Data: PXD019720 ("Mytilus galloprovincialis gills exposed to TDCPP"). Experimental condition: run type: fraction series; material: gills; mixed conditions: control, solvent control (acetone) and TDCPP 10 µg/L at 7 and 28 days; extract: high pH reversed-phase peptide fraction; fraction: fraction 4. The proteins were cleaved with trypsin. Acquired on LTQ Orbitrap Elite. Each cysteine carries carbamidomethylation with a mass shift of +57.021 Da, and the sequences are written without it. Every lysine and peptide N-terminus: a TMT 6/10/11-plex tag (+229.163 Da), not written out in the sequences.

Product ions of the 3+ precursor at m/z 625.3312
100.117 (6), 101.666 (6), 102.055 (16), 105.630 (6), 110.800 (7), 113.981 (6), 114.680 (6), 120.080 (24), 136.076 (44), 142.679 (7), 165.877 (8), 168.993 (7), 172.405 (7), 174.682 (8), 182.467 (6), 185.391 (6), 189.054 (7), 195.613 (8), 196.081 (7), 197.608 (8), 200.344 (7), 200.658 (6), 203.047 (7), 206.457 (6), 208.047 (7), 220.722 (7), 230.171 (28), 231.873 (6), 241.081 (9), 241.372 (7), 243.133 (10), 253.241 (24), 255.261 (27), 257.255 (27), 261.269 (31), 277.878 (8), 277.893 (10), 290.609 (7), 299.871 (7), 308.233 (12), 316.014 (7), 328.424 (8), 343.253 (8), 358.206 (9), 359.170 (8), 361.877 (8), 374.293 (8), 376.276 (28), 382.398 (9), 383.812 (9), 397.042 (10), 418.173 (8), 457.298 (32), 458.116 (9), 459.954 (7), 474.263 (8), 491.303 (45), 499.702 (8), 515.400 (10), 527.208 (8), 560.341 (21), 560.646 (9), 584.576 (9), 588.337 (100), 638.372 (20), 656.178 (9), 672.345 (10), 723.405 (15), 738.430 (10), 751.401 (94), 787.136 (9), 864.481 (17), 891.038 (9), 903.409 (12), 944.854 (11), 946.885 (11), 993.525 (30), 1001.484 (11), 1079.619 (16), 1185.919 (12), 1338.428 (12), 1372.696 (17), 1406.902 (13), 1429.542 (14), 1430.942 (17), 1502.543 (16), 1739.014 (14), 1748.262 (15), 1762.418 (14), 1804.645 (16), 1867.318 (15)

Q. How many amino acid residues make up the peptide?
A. Peptide length = 11 residues.

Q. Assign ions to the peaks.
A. y1 +K 376.276, y2 +D 491.303, y3 +F 638.372, b1 +L 343.253, b2 +N 457.298, b3 +M 588.337, b4 +Y 751.401, b5 +L 864.481, b6 +E 993.525, a3 560.341, a4 723.405, Imm-E 102.055, Imm-F 120.080, Imm-Y 136.076, intact tag 230.171

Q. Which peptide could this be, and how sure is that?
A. LNMYLEENFDK
Reliability: 99%
Not ruled out: none